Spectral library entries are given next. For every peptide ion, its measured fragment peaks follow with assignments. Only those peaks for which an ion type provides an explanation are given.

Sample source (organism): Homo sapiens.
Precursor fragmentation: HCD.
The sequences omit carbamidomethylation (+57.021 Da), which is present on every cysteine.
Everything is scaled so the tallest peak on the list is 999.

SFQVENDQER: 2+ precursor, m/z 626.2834
120.081  148 (imm(F)) / 158.093  62 (y1-17) / 175.119  343 (y1) / 200.140  122 (int QV-28) / 207.113  999 (a2) /
228.135  49 (int QV) / 235.108  211 (b2) / 276.134  98 (int FQ) / 304.162  56 (y2) / 363.168  137 (b3) /
415.193  35 (y3-17) / 432.220  299 (y3) / 462.235  32 (b4) / 500.229  116 (y8-18^2) / 547.247  68 (y4) /
644.266  60 (y5-17) / 661.290  293 (y5) / 772.323  102 (y6-18) / 773.304  52 (y6-17) / 790.333  647 (y6) /
872.373  44 (y7-17) / 889.402  765 (y7) / 999.454  84 (y8-18) / 1000.431  202 (y8-17) / 1017.460  252 (y8)
Reliability: secure

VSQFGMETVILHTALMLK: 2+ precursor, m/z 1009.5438
110.071  53 (imm(H)) / 120.081  98 (imm(F)) / 129.103  70 (y1-18) / 130.087  112 (y1-17) / 147.113  97 (y1) /
187.108  43 (b2) / 216.098  290 (int SQ) / 239.114  64 (int HT) / 248.140  96 (int QF-28) / 260.197  346 (y2) /
261.091  102 (int ME) / 276.135  64 (int QF) / 286.176  62 (int TAL) / 297.156  317 (b3-18) / 315.169  107 (b3) /
318.113  76 (int GME) / 333.158  75 (int QFG) / 336.138  108 (int FGM) / 391.238  298 (y3) / 423.236  202 (int LHTA) /
434.243  59 (a4) / 462.232  76 (b4) / 501.250  65 (b5-18) / 504.322  221 (y4) / 575.355  222 (y5) /
676.408  413 (y6) / 795.457  78 (y7-18) / 805.924  84 (b15-17^2) / 813.469  722 (y7) / 862.383  62 (b8-18) /
907.988  67 (y16-17^2) / 926.552  673 (y8) / 961.435  92 (b9-18) / 1039.633  999 (y9) / 1138.719  368 (y10) /
1239.751  542 (y11) / 1368.803  447 (y12) / 1499.849  87 (y13) / 1556.870  348 (y14) / 1703.915  104 (y15)
Reliability: secure

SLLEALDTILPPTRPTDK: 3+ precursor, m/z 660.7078
147.113  34 (y1) / 173.129  689 (a2) / 201.124  390 (b2) / 215.140  125 (int TI) / 243.135  97 (int LE) /
312.157  45 (int LDT-18) / 314.173  71 (int LEA) / 314.209  127 (b3) / 330.169  71 (int LDT) / 401.207  39 (int ALDT) /
407.725  40 (y7^2) / 425.243  41 (b4-18) / 443.252  83 (b4) / 456.253  267 (y8^2) / 486.294  42 (a5) /
496.278  48 (b5-18) / 512.793  29 (y9^2) / 514.289  72 (b5) / 609.368  42 (b6-18) / 619.857  42 (y11^2) /
677.376  83 (y12^2) / 733.921  88 (y13^2) / 769.438  163 (y14^2) / 814.448  91 (y7) / 824.950  55 (y15-18^2) /
833.957  151 (y15^2) / 843.451  34 (b8) / 890.502  212 (y16^2) / 911.501  999 (y8) / 1024.585  189 (y9) /
1137.673  44 (y10) / 1353.743  38 (y12)
Reliability: secure